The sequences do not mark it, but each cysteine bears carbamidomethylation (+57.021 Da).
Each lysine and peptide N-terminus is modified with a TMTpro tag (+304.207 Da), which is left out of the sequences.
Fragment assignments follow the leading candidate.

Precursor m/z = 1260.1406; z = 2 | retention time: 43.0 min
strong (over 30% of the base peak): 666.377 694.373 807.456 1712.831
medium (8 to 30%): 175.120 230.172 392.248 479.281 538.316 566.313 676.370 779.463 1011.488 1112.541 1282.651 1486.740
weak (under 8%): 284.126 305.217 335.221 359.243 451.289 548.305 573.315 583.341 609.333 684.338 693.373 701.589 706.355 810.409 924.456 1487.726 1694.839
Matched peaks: 175.120 [y1+ +R], 359.243 [y3+ +LA], 609.333 [y5+ +YS], 810.409 [y7+ +SN], 924.456 [y9+ +GG], 1011.488 [y10+ +S], 1112.541 [y11+ +T], 1282.651 [y13+ +GL], 1486.740 [y15+ +GF], 1712.831 [y17+ +PE], 392.248 [b1+ +S], 479.281 [b2+ +S], 566.313 [b3+ +S], 694.373 [b4+ +Q], 807.456 [b5+ +I], 706.355 [y6-NH3+], 548.305 [b3-H2O+], 451.289 [a2+], 538.316 [a3+], 666.377 [a4+], 779.463 [a5+], 284.126 [internal-PEG], 305.217 [tag ion]
Peptide matches:
* SSSQIPEGFGLTSGGSNYSLAR, probability 0.99
Modifications: only the fixed ones; Formula: C102[13C]7H172N28[15N]2O38; Matched intensity: 86%; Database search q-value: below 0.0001; From protein: WD repeat-containing protein 7 (Wdr7, Q920I9); Position in protein: 1151-1172; Observed mass: 2518.267 Da; Order not fixed by the main ion series: P6-E7, G8-F9, G10-L11, S16-N17, Y18-S19, L20-A21

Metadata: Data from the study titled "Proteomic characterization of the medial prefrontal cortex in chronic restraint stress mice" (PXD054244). Sample: Mus musculus. Recorded for this sample: material: medial prefrontal cortex. Protease for the digest: trypsin. Note that the instrument was Orbitrap Fusion Lumos.